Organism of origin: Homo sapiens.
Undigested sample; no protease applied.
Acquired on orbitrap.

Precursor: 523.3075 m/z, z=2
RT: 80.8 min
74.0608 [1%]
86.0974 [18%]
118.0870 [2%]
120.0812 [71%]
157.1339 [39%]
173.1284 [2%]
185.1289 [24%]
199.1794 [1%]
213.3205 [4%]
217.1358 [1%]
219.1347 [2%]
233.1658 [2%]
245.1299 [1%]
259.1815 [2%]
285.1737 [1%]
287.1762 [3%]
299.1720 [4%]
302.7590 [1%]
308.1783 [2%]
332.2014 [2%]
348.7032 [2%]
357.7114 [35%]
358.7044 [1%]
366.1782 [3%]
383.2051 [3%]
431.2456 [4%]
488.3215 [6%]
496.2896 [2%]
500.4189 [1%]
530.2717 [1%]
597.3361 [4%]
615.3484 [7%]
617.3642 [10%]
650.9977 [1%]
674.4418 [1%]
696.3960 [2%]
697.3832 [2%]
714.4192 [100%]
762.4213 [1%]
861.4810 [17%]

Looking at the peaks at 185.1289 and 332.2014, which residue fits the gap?
Gap of 147.0725 observed, consistent with residue mass 147.0684 for phenylalanine (F).

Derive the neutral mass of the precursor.
1044.600 Da, found by subtracting 1.00728 from the m/z and multiplying the difference by 2.

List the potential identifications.
ALFPERITV
ID confidence: firm

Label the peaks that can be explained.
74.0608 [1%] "imm. T"
86.0974 [18%] "imm. L/I"
118.0870 [2%] "y1"
120.0812 [71%] "imm. F"
157.1339 [39%] "a2"
173.1284 [2%] "n/a"
185.1289 [24%] "b2"
199.1794 [1%] "n/a"
213.3205 [4%] "n/a"
217.1358 [1%] "internal FP-CO"
219.1347 [2%] "y2"
233.1658 [2%] "n/a"
245.1299 [1%] "internal FP"
259.1815 [2%] "n/a"
285.1737 [1%] "n/a"
287.1762 [3%] "n/a"
299.1720 [4%] "n/a"
302.7590 [1%] "n/a"
308.1783 [2%] "n/a"
332.2014 [2%] "b3"
348.7032 [2%] "y6-H2O^2"
357.7114 [35%] "y6^2"
358.7044 [1%] "n/a"
366.1782 [3%] "n/a"
383.2051 [3%] "internal PER"
431.2456 [4%] "y7^2"
488.3215 [6%] "y4"
496.2896 [2%] "internal PERI"
500.4189 [1%] "n/a"
530.2717 [1%] "internal FPER"
597.3361 [4%] "internal PERIT"
615.3484 [7%] "n/a"
617.3642 [10%] "y5"
650.9977 [1%] "n/a"
674.4418 [1%] "n/a"
696.3960 [2%] "b6-H2O"
697.3832 [2%] "y6-NH3"
714.4192 [100%] "y6"
762.4213 [1%] "n/a"
861.4810 [17%] "y7"

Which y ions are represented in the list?
y1, y2, y4, y5, y6 and y7.

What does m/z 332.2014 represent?
Peak m/z 332.2014 -> b3: the first 3 residues (ALF), charge 1+.

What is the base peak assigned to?
That peak, m/z 714.4192, is y6: the last 6 residues (PERITV), charge 1+.